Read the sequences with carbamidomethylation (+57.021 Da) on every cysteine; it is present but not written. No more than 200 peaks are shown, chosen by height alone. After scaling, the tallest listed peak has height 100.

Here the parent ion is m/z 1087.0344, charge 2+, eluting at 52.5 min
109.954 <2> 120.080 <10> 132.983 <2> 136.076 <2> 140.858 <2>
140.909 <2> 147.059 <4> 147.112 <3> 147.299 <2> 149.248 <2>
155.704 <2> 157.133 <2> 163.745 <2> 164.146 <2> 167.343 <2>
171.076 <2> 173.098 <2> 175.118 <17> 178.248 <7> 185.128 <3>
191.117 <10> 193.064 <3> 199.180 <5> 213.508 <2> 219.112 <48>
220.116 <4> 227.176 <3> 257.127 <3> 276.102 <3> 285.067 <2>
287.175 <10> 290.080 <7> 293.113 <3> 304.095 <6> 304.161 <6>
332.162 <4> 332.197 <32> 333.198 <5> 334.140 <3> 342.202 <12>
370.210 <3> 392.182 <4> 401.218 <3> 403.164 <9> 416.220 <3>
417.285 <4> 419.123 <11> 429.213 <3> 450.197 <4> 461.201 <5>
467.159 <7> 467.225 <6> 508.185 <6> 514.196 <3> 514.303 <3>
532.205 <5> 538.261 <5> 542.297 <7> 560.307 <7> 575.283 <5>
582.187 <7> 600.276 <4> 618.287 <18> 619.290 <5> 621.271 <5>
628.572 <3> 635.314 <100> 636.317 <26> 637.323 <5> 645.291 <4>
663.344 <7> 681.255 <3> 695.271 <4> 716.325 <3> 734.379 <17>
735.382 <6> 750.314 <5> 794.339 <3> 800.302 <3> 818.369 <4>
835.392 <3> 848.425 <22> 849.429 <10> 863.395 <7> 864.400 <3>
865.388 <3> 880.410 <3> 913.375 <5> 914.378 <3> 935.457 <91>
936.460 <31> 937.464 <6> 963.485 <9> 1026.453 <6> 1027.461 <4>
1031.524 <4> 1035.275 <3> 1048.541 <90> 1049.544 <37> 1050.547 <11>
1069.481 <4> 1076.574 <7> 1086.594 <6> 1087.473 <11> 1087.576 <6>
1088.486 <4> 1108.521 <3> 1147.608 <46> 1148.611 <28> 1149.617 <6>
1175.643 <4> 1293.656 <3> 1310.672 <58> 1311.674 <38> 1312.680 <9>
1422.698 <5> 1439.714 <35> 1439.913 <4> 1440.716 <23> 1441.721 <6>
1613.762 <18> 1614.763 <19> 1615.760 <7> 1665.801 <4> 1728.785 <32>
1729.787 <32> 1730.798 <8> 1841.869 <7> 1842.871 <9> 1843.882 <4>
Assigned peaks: no ion series assigned
What it could be: unassigned

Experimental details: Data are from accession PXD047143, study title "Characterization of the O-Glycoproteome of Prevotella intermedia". This sample is of Prevotella intermedia ATCC 25611 = DSM 20706 origin. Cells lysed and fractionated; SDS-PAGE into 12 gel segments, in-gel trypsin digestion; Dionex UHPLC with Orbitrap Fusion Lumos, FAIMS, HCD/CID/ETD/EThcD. Conditions of this sample: strain: ATCC 25611. The enzyme used for digestion was trypsin. MS/MS acquired on Orbitrap Fusion Lumos.